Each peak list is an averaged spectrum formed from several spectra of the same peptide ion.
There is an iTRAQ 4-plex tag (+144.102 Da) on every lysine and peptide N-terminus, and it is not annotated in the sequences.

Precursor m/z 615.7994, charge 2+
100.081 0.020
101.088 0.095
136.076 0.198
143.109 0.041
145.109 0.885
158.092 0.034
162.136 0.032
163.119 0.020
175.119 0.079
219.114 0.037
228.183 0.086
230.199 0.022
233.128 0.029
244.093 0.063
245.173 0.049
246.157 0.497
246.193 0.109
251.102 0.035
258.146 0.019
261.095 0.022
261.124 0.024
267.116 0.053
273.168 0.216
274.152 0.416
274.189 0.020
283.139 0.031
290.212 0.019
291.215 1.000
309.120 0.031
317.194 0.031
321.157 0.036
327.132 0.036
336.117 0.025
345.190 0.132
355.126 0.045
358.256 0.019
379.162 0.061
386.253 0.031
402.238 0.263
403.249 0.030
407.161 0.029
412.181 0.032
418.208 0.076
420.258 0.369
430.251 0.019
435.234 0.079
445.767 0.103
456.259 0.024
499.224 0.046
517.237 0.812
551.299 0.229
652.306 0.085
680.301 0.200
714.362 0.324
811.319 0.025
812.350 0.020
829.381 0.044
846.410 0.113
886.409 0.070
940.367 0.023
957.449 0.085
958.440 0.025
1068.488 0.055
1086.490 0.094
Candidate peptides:
#1 EAGDYMEK (almost certain)
Chemical formula: C47[13C]6H83N11[15N]2O18S
Theoretical neutral mass: 1229.5842 Da
Assigned peaks:
136.076,immonium Y
145.109,intact tag
244.093,internal AGD
246.157,a1
261.095,internal ME
274.152,b1
274.189,y1-NH3
291.215,y1
317.194,a2
336.117,internal GDY
345.190,b2
407.161,internal AGDY
420.258,y2
499.224,b4-H2O
517.237,b4
551.299,y3
652.306,a5
680.301,b5
714.362,y4
829.381,y5
886.409,y6
957.449,y7
958.440,y7 isotope

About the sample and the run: Organism: Arabidopsis thaliana. MS2 fragmentation method: HCD.